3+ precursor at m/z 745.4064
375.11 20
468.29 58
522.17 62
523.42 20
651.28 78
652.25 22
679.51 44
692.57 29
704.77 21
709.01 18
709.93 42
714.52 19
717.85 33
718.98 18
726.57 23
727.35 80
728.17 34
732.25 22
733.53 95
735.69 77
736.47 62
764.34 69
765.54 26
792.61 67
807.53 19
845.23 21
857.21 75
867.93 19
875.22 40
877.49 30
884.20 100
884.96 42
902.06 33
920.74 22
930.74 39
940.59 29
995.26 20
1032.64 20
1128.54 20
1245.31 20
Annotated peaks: y3 = 375.11 | b5 = 468.29 | y4 = 522.17 | y5 = 651.28 | y5 isotope = 652.25 | b13^2+ = 679.51 | y12^2+ = 727.35 | b14^2+ = 735.69 | y6 = 764.34 | b15^2+ = 792.61 | b16^2+ = 857.21 | y7 = 877.49 | y15^2+ = 884.20 | b17^2+ = 930.74 | y16^2+ = 940.59 | b18^2+ = 995.26 | y18^2+ = 1032.64 | b11 = 1128.54
Matches: {"VAALLPESALYTQLLEFEAR": "confident"}
Modifications: none | Molecular formula: C103H164N24O31 | Monoisotopic mass: 2233.1994 Da | Backbone bonds with an ion: 11 of 19 | Observed mass: 2233.197 Da | Order not fixed by the main ion series: V1-A2, A3-L4, P6-S8, A9-Y11, T12-Q13, A19-R20

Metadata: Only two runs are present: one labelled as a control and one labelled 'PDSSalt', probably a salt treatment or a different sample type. Enzyme used for proteolysis: trypsin. Fragmentation method: CID. The fragment scans are low resolution (about ±0.5 m/z).